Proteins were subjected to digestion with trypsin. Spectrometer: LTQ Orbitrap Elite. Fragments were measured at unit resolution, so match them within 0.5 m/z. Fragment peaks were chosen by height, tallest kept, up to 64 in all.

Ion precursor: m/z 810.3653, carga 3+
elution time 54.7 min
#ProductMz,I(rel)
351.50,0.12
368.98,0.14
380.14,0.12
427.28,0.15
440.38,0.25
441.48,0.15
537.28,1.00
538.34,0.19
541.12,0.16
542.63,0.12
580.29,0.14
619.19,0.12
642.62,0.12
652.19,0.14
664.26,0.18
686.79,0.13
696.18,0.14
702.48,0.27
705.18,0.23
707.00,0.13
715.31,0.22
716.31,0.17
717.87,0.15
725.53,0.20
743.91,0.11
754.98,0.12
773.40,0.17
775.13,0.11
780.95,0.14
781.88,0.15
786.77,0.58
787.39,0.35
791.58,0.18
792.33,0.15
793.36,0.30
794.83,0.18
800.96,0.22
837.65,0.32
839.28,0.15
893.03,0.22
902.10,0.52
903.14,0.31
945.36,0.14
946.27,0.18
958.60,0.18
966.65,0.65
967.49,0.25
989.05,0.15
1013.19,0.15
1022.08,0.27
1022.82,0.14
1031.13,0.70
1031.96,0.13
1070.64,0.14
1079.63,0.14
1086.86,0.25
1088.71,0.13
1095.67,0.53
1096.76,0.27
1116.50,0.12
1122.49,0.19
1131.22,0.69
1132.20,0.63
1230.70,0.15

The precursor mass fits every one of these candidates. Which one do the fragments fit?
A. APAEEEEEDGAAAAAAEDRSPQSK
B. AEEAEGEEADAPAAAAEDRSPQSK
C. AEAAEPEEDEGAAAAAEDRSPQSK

A, that is, APAEEEEEDGAAAAAAEDRSPQSK.

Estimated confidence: confident, 99%
Ion assignments:
368.98 → b4
580.29 → y11^2
686.79 → y14^2
702.48 → y6
715.31 → y15^2
786.77 → y23^3
837.65 → y17^2
902.10 → y18^2
946.27 → y8
966.65 → y19^2
1031.13 → y20^2
1088.71 → y10
1095.67 → y21^2
1131.22 → y22^2
1230.70 → y12